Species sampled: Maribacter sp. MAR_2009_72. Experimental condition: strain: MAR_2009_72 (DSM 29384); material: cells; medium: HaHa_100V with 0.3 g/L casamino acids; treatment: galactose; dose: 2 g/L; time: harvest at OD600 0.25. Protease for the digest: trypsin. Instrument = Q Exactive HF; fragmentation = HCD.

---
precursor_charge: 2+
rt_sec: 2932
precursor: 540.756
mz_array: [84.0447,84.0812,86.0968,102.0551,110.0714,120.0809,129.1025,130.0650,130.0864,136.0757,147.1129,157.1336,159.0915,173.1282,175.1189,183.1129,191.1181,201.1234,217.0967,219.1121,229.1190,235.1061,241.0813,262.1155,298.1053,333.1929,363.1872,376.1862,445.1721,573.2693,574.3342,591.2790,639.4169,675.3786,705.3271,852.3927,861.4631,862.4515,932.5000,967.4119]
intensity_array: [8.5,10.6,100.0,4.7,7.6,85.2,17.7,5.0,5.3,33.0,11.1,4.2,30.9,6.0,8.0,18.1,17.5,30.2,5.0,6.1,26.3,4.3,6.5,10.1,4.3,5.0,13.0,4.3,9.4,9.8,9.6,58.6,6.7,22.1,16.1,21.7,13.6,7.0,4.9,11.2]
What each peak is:
y1 +K: 147.1129
y3 +TD: 363.1872
y5 +PM: 591.2790
y6 +N: 705.3271
y7 +F: 852.3927
y8 +D: 967.4119
b2 +LD: 229.1190
b3 +F: 376.1862
y1-H2O: 129.1025
y1-NH3: 130.0864
y5-H2O: 573.2693
a2: 201.1234
int. PMTD: 445.1721
Imm-K-NH3: 84.0812
Imm-L/I: 86.0968
Imm-F: 120.0809
Matches:
  LDFNPMTDK	0.99
Molecular formula: C47H73N11O16S
Calculated monoisotopic mass: 1079.4957 Da
Explained intensity: 63%
Backbone bonds with an ion: 6 of 8
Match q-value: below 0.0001
Measured neutral mass: 1079.497 Da